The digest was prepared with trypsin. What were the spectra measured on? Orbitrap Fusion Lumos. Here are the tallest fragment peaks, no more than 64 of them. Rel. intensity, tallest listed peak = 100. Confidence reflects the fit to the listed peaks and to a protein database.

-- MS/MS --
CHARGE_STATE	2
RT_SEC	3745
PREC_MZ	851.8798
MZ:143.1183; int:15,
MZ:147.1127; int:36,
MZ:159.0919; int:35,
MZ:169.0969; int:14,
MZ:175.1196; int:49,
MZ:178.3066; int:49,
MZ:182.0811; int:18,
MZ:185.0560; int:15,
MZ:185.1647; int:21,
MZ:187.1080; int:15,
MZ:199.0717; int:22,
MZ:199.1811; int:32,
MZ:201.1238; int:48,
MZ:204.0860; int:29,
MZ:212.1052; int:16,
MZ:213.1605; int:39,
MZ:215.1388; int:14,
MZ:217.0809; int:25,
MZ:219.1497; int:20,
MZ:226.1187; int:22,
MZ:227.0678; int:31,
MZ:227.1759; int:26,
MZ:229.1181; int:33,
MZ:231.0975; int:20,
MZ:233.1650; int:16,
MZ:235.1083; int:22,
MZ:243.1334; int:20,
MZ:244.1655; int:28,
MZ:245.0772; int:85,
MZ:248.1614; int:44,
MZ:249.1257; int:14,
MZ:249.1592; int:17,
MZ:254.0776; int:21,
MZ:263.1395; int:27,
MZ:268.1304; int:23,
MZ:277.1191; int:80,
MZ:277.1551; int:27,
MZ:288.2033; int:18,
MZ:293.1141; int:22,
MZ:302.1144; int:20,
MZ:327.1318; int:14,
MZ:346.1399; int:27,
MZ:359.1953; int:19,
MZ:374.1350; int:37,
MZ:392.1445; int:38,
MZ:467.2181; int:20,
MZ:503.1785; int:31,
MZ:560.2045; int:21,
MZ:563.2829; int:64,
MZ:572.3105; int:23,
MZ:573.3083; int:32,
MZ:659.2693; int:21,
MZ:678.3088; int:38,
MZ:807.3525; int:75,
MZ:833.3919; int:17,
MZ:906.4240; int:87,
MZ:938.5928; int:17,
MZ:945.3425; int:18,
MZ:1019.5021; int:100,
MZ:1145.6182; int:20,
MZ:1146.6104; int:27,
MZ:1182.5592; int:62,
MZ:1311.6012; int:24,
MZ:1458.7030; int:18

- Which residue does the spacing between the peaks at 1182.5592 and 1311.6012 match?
  Observed 129.0420, residue mass 129.0426, matched to glutamate (E).

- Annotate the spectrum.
  * 147.11 = y1 +K
* 248.16 = y2 +T
* 563.28 = y4 +WE
* 678.31 = y5 +D
* 807.35 = y6 +E
* 906.42 = y7 +V
* 1019.50 = y8 +L
* 1182.56 = y9 +Y
* 1311.60 = y10 +E
* 245.08 = b2 +ED
* 392.14 = b3 +F
* 359.20 = y3-H2O
* 227.07 = b2-H2O
* 374.14 = b3-H2O
* 503.18 = b4-H2O
* 217.08 = a2
* 185.16 = int(LV-CO)
* 201.12 = int(VE-CO)
* 213.16 = int(LV)
* 229.12 = int(VE)
* 231.10 = int(ET)
* 249.13 = int(FE-CO)
* 249.16 = int(YL-CO)
* 277.12 = int(FE)
* 277.16 = int(YL)
* 293.11 = int(EY)
* 302.11 = int(DW)
* 159.09 = Imm-W

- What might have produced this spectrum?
  EDFEYLVEDWETK (near certain)

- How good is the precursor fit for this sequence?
  We calculate m/z 851.8778, so the error is +2.4 ppm.

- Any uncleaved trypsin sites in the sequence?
  None were missed.